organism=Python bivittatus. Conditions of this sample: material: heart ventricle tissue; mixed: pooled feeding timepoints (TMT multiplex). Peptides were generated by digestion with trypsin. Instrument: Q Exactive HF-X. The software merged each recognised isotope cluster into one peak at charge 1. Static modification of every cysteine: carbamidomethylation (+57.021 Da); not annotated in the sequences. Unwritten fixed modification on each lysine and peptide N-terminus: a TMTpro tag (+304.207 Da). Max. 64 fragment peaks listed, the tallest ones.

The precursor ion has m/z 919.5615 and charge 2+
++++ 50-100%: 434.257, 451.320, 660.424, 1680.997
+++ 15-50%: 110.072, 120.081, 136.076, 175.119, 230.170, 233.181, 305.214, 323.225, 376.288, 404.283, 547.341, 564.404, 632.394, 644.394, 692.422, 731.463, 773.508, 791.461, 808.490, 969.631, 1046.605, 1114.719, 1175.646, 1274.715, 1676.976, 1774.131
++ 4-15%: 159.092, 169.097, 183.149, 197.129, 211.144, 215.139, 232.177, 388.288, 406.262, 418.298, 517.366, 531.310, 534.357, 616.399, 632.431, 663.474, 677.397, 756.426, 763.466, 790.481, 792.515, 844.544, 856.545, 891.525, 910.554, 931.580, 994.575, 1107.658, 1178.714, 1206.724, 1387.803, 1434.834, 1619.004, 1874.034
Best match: VLDVLSDEVLK
How sure: 0.99
Monoisotopic mass: 1837.1058 Da
Precursor mass error: +1.5 ppm
Share of listed intensity explained: 35%
Bonds covered: 10 of 10
From protein: Inhibitor of Bruton tyrosine kinase (IBTK, A0A9F2PMJ0)
Position in protein: 912-922
Organism: Python bivittatus
Precursor neutral mass: 1837.108 Da
Assigned peaks: {"451.32": "y1 +K", "564.40": "y2 +L", "663.47": "y3 +V", "792.52": "y4 +E", "994.58": "y6 +SD", "1107.66": "y7 +L", "1206.72": "y8 +V", "1434.83": "y10 +LD", "404.28": "b1 +V", "517.37": "b2 +L", "632.39": "b3 +D", "731.46": "b4 +V", "844.54": "b5 +L", "931.58": "b6 +S", "1046.61": "b7 +D", "1175.65": "b8 +E", "1274.72": "b9 +V", "1387.80": "b10 +L", "376.29": "a1", "910.55": "precursor-H2O^2+", "305.21": "intact tag"}